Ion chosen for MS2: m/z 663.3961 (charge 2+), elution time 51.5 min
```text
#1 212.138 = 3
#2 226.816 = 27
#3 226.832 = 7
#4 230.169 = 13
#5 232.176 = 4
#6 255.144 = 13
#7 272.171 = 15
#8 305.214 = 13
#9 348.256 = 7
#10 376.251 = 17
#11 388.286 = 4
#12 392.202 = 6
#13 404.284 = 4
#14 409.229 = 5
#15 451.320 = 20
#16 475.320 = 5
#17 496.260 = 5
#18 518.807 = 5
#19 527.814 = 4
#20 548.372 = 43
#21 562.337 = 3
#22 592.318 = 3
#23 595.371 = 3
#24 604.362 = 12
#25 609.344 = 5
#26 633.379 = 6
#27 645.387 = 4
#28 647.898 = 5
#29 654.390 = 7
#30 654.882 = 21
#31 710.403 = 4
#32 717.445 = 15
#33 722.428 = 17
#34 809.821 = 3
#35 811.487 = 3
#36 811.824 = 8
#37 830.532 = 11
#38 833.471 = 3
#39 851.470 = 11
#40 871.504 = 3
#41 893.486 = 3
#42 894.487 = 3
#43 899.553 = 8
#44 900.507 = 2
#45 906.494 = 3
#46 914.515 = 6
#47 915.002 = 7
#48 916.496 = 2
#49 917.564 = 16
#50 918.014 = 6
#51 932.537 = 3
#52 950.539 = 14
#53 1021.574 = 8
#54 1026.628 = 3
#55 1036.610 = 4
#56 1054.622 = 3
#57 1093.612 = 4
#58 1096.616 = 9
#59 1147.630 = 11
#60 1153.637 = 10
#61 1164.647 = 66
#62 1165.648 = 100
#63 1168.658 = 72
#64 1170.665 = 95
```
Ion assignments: 255.144 is y2-NH3 | 272.171 is y2 | 305.214 is whole tag | 348.256 is a1 | 376.251 is b1 | 392.202 is y3-NH3 | 409.229 is y3 | 475.320 is b2 | 496.260 is y4 | 518.807 is b7-H2O^2 | 527.814 is b7^2 | 592.318 is y5-NH3 | 604.362 is b3 | 609.344 is y5 | 654.390 is p-H2O^2 | 654.882 is p-NH3^2 | 717.445 is b4 | 722.428 is y6 | 830.532 is b5 | 851.470 is y7 | 899.553 is b6-H2O | 917.564 is b6 | 932.537 is y8-H2O | 950.539 is y8 | 1026.628 is a7 | 1036.610 is b7-H2O | 1054.622 is b7
Hits:
1. (+304.21)-AVEILSHPR, probability 0.99
Calculated monoisotopic mass: 1324.7788 Da
Error: -0.8 ppm
Matched intensity: 30%
Backbone bonds with an ion: 7 of 8
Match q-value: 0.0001
Source protein: Uncharacterized protein (Bd2726, Q6MJP4)
Protein's organism: Bdellovibrio bacteriovorus
Precursor neutral mass: 1324.778 Da

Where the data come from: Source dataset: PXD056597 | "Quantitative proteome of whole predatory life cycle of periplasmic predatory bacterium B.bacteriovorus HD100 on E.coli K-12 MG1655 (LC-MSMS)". Derived from Bdellovibrio bacteriovorus HD100. Experimental condition: strain: HD100 and K-12 MG1655; material: cell pellet; genotype: wild type; medium: Ca/HEPES buffer. Proteins were proteolysed with trypsin. Instrument | Orbitrap Fusion Lumos.